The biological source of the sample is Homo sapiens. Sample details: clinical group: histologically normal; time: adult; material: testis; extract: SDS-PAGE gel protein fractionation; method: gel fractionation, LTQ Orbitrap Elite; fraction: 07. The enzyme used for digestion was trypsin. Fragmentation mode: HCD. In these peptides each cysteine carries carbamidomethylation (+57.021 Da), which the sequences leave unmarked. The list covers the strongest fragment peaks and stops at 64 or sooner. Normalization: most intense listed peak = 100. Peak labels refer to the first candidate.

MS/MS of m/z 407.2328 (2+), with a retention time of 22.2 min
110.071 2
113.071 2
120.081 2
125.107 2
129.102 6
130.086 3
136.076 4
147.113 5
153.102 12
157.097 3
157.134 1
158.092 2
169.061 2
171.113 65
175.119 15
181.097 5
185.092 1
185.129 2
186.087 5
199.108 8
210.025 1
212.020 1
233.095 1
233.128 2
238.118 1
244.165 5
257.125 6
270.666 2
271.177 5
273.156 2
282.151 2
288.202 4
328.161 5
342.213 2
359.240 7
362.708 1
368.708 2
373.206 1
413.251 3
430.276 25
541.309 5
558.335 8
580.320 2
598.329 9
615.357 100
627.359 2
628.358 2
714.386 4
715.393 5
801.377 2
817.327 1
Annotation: 175.12 y1, 288.20 y2, 359.24 y3, 430.28 y4, 558.34 y5, 615.36 y6, 199.11 b2, 158.09 y1-NH3, 271.18 y2-NH3, 342.21 y3-NH3, 413.25 y4-NH3, 541.31 y5-NH3, 598.33 y6-NH3, 181.10 b2-H2O, 238.12 b3-H2O, 171.11 a2, 129.10 internal VG-CO, 157.10 internal VG, 157.13 internal AI-CO, 185.13 internal AI, 186.09 internal GQ, 257.13 internal GQA, 328.16 internal GQAA
Shortlist: {"[+42.0106]-GVGQAAIR": "99%"}
Formula: C34H60N12O11
Theoretical neutral mass: 812.4505 Da
Protein match: Vinculin (VCL, P18206)
Position in protein: 513-520
Species: Homo sapiens
Neutral mass: 812.451 Da